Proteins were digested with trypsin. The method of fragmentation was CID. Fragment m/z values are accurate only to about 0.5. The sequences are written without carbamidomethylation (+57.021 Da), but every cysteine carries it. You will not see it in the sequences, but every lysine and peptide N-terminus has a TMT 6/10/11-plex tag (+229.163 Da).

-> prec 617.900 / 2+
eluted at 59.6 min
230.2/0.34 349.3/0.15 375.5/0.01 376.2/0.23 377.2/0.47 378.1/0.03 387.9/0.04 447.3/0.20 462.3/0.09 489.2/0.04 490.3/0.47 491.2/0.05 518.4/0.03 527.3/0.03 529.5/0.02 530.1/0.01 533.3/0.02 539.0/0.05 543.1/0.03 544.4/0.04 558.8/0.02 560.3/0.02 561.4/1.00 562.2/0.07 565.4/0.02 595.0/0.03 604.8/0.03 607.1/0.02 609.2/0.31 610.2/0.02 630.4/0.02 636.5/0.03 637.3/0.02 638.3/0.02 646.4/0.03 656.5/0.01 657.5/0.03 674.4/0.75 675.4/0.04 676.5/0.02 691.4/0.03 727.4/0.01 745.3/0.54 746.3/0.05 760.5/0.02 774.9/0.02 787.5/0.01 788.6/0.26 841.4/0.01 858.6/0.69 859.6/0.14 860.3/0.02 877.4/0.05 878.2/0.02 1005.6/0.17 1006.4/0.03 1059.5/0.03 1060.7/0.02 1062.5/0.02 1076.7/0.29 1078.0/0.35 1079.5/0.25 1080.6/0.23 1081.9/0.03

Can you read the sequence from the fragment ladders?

Charge 2+ and m/z 617.900 put the neutral mass of the precursor at 1233.785 Da.

The y ladder begins at 19.018 (water plus a proton) and is read from the C-terminus:
y1 376.2: +357.2 = K(+229.16)
y2 447.3: +71.1 = A
y4 674.4: +227.1 = a gap that may be A + R, or L/I + N, or Q + V (this step gives no order)
y5 745.3: +70.9 = A
y6 858.6: +113.3 = L/I
Mass difference, last y ion to MH+: 376.2 = F with the terminal +229.16

The b-ion series, read from the N-terminus, with a start of 1.007 (one proton):
b1 377.2: +376.2 = F with the terminal +229.16
b2 490.3: +113.1 = L/I
b? 788.6: +298.3 = an open gap
What remains between the final b ion and the whole peptide (MH+, less water)? 428.2 = a gap that may be A + K(+229.16) (this step gives no order)

Combined: FLA[gap 227.1]AK. These steps give only the mass of each gap. Read L as L or I.

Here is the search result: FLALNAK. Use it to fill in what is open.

- LN: calculated 227.127, observed 227.1
Whole peptide: calculated 1233.785 Da, measured 1233.785.

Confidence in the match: 99%
Explained peaks:
mz,ion
349.3,a1
376.2,y1
377.2,b1
378.1,b1 M+1
447.3,y2
462.3,a2
490.3,b2
491.2,b2 M+1
533.3,a3
561.4,y3 or b3
609.2,prec-H2O++
674.4,y4
675.4,y4 M+1
745.3,y5
746.3,y5 M+1
760.5,a5
788.6,b5
858.6,y6